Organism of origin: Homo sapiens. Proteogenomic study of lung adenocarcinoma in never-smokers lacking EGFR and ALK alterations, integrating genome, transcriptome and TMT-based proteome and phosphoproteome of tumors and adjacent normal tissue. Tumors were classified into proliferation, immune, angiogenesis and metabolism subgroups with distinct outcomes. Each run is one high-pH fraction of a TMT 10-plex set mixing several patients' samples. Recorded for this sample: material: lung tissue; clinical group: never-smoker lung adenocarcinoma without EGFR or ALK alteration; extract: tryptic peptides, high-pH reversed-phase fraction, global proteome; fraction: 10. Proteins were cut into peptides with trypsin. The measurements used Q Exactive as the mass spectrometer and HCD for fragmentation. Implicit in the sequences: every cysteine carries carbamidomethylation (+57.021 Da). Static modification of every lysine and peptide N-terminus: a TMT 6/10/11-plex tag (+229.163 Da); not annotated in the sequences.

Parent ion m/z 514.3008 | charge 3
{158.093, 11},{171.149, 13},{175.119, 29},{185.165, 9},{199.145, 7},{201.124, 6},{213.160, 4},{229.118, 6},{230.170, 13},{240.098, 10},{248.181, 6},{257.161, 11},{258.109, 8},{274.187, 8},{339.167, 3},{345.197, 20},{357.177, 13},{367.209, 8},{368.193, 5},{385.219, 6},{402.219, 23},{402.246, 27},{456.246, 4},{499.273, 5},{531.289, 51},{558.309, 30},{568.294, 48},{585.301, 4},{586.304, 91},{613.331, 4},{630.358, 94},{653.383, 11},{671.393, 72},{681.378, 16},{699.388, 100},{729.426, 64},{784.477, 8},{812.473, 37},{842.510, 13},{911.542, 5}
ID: DGPSLLVVEQVR 99%
PTMs: only the fixed ones
Elemental formula: C65[13C]4H118N17[15N]O21
Calculated monoisotopic mass: 1539.8823 Da
Precursor error: -1.2 ppm
Bond coverage: 11 of 11
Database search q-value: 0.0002
Protein match: Leucine-rich repeat-containing protein 47 (LRRC47, Q8N1G4)
Protein positions: 543-554
Protein's organism: Homo sapiens
Observed mass: 1539.881 Da
Stretches of unproven order: none
Peaks accounted for: y1 (175.12), y2 (274.19), y3 (402.25), y4 (531.29), y5 (630.36), y6 (729.43), y7 (842.51), b1 (345.20), b2 (402.22), b3 (499.27), b4 (586.30), b5 (699.39), b6 (812.47), b7 (911.54), y1-NH3 (158.09), y2-NH3 (257.16), y3-NH3 (385.22), y5-NH3 (613.33), b4-H2O (568.29), b5-H2O (681.38), a4 (558.31), a5 (671.39), a6 (784.48), int. VV-CO (171.15), int. LV-CO (185.17), int. VV (199.15), int. SL (201.12), int. LV (213.16), int. VE (229.12), int. EQ-H2O (240.10), int. EQ (258.11), int. VEQ-H2O (339.17), int. VEQ (357.18), int. VVEQ (456.25), cleaved tag (230.17)